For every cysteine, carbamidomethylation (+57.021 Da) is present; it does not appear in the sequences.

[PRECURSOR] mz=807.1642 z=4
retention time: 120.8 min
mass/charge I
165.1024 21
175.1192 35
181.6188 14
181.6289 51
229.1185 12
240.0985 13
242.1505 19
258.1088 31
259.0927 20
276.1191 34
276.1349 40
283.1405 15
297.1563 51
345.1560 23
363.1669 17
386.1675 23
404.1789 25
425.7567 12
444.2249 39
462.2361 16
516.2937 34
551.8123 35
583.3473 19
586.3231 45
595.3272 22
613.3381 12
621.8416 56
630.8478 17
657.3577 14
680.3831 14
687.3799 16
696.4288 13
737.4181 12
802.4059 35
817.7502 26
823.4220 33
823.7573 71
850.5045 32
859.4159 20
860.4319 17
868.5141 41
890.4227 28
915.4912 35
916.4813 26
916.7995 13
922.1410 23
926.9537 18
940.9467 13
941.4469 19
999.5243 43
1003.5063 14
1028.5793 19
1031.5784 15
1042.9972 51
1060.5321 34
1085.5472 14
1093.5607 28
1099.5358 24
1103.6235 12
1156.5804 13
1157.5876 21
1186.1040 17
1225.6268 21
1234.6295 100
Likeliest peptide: no peptide assigned

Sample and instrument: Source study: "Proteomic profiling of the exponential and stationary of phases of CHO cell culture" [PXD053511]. The origin of the sample is Cricetulus griseus. Protease for the digest: trypsin. Precursors were fragmented using HCD; instrument: Orbitrap Eclipse.